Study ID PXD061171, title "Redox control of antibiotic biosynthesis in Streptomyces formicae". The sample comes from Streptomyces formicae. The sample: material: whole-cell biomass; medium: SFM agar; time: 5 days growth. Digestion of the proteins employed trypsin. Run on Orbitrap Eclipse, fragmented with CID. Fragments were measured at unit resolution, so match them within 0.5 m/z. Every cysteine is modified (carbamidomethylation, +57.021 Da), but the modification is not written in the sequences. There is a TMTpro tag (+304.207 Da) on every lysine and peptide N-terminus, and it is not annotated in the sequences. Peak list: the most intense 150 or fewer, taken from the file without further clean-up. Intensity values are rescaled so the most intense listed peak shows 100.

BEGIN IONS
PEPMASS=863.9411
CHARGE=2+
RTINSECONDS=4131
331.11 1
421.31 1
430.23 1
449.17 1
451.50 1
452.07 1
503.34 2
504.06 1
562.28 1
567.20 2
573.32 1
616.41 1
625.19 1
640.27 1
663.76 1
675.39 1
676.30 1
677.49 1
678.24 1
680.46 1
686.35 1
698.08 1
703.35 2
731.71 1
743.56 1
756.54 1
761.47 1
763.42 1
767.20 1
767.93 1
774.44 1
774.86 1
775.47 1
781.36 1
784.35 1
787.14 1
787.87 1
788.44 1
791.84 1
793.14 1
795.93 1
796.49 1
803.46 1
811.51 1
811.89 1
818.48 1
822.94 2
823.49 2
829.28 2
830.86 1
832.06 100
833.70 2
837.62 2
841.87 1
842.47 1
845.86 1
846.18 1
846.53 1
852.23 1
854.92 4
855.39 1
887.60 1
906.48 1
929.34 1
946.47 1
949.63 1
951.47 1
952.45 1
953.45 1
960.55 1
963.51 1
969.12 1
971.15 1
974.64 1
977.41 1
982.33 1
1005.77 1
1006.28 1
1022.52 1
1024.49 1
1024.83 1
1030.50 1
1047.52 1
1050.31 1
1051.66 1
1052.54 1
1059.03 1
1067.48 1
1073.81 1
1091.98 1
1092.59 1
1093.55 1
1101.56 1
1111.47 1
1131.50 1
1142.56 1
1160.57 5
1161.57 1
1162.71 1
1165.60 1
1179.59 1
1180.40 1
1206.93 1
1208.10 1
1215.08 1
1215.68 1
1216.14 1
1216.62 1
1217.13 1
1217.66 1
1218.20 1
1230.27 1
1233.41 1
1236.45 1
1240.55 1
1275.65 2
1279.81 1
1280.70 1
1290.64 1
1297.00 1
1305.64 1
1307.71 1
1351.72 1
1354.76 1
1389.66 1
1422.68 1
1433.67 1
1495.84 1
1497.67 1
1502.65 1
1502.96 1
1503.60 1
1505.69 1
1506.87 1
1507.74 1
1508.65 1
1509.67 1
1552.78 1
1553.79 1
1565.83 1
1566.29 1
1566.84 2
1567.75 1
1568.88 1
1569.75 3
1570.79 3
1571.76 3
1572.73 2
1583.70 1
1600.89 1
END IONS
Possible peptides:
1) M(+15.99)DLTNESWGVVR: confident, 99%
Modified residues: oxidation on M1; Molecular formula: C68[13C]7H120N18[15N]2O24S; Calculated monoisotopic mass: 1725.8681 Da; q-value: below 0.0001; Source protein: Transcription termination/antitermination protein NusG (nusG, A0ABY3WH70); Location: 177-188; Order not fixed by the main ion series: M1-D2, L3-E6, S7-R12
Peak annotations:
1160.57,y10
854.92,precursor-H2O 2+
703.35,y6
1161.57,y10 iso1